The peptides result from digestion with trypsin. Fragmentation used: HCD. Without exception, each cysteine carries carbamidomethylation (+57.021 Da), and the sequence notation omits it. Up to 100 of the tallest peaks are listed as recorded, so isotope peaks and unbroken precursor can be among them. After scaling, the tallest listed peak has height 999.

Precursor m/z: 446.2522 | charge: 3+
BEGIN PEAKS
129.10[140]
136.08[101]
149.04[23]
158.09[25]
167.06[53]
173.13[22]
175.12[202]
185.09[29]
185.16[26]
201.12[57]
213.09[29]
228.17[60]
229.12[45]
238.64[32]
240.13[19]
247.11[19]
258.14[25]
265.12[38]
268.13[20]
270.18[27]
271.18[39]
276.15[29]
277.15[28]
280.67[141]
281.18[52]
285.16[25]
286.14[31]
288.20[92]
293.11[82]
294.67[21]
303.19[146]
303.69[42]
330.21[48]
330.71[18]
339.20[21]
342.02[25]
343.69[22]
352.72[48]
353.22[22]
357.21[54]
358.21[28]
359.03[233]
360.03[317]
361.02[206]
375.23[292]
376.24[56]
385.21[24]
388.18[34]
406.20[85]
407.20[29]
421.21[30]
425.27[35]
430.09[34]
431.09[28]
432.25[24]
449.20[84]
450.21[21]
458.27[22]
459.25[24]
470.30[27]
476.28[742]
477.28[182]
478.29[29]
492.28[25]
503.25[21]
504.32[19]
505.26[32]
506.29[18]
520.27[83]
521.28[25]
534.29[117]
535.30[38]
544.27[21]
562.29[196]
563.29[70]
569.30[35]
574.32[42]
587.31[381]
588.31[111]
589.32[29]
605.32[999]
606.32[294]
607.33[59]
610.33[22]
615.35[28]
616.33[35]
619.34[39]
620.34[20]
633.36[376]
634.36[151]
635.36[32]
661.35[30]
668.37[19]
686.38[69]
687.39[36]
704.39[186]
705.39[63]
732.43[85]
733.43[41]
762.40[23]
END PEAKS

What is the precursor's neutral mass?
First m/z − 1.00728, then × 3: 1335.735 Da.

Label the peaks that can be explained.
605.32 y5, 476.28 y4, 587.31 y5-H2O, 633.36 b5, 606.32 y5 13C, 375.23 y3, 175.12 y1, 704.39 y6, 477.28 y4 13C, 634.36 b5 13C, 534.29 int KEYL, 588.31 y5-H2O 13C, 136.08 immonium Y, 288.20 y2, 406.20 int EYL, 732.43 b6, 520.27 b4, 293.11 int EY, 686.38 y6-H2O, 705.39 y6 13C, 228.17 b2, 607.33 y5 13C2, 201.12 int SL, 376.24 y3 13C, 357.21 b3, 229.12 int VE, 733.43 b6 13C, 619.34 y10 2+, 271.18 y2-NH3, 535.30 int KEYL 13C, 265.12 int EY-CO, 687.39 y6-H2O 13C, 616.33 b5-NH3, 388.18 int EYL-H2O, 238.64 y4 2+, 635.36 b5 13C2, 505.26 int EYLV, 421.21 int KEY, 478.29 y4 13C2, 407.20 int EYL 13C, 589.32 y5-H2O 13C2, 358.21 y3-NH3, 277.15 int YL, 615.35 b5-H2O, 492.28 a4, 521.28 b4 13C, 158.09 y1-NH3, 258.14 int KE, 459.25 y4-NH3, 610.33 y10-H2O 2+, 173.13 int SL-CO, 343.69 y6-H2O 2+, 458.27 y4-H2O, 339.20 b3-H2O, 503.25 b4-NH3, 240.13 int KE-H2O

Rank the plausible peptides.
VKEYLVETSLR [99%]

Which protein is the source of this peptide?
Mesoderm induction early response protein 3 (MIER3, Q7Z3K6), residues 218 to 228.